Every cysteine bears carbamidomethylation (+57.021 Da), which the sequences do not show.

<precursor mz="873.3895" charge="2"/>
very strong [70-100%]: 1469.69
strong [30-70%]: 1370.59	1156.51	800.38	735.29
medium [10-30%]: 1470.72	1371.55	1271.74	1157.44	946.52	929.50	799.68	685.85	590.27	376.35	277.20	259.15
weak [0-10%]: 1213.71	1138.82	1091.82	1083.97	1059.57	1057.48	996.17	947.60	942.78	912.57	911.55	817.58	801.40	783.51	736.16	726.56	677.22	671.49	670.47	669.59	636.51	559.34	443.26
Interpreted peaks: 259.15 -> b2; 277.20 -> y2; 376.35 -> y3; 559.34 -> b5; 590.27 -> y5; 670.47 -> b6-NH3; 783.51 -> b7-NH3; 800.38 -> b7; 801.40 -> b7 13C; 817.58 -> y7; 911.55 -> b8-H2O; 929.50 -> b8; 946.52 -> y8; 947.60 -> y8 13C; 1057.48 -> b9; 1059.57 -> y9; 1156.51 -> b10; 1157.44 -> b10 13C; 1271.74 -> b11; 1370.59 -> b12; 1371.55 -> b12 13C; 1469.69 -> b13; 1470.72 -> b13 13C
Leading candidate: (+42.01)-SEQGDQIEQVDVVEE, probability 99%
Modified residues: acetylation on the N-terminus | Elemental formula: C71H112N18O33 | Calculated monoisotopic mass: 1744.7639 Da | Bond coverage: 10 of 14 | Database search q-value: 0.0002 | Protein match: Small ribosomal subunit protein eS12A (rps1201, O14062) | Residues: 2-16 | Protein's organism: Schizosaccharomyces pombe | Precursor neutral mass: 1744.764 Da

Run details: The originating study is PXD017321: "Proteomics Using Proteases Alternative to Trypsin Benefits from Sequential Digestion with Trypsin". This sample is of Schizosaccharomyces pombe OY26 origin. The sample: strain: oy26; material: whole cell lysate; extract: in-gel digest with GluC. Proteins were proteolysed with Glu-C. Measured on LTQ Orbitrap Elite (CID). Fragments were measured at unit resolution, so match them within 0.5 m/z.